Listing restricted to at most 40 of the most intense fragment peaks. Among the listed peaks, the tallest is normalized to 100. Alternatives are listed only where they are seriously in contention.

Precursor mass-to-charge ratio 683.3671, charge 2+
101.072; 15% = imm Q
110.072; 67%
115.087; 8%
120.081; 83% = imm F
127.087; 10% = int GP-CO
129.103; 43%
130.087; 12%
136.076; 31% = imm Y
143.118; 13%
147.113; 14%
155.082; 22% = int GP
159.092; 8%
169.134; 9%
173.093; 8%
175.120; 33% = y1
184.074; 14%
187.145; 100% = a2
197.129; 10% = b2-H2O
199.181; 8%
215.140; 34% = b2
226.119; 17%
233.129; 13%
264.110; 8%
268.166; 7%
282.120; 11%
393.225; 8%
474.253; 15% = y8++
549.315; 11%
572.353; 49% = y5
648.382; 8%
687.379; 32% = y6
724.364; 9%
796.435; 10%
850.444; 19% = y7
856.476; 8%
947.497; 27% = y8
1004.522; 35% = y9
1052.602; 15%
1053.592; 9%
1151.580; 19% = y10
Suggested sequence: TLFGPYDGQVLR
Confidence: 90%
Modifications: none
Formula: C63H96N16O18
Theoretical neutral mass: 1364.7089 Da
Precursor mass error: +7.9 ppm
Intensity explained: 61%
Backbone bonds with an ion: 7 of 11
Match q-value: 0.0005
Species: Neurospora crassa
Neutral mass: 1364.720 Da
Stretches of unproven order: T1-L2, G8-L11

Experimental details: The sample was taken from Neurospora crassa. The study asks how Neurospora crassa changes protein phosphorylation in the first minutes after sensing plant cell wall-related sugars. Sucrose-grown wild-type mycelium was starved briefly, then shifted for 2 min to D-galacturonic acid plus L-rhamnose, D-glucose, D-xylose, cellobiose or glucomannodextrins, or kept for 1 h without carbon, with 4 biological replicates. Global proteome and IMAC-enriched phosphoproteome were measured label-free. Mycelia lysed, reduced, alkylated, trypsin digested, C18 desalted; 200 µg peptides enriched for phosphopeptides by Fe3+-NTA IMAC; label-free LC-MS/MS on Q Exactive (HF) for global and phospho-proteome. The sample: strain: FGSC 2489; genotype: wild type; medium: Vogel's salts, pre-grown on 2% sucrose; treatment: D-xylose; dose: 2 mM; time: 2 minute. Proteins were digested with trypsin.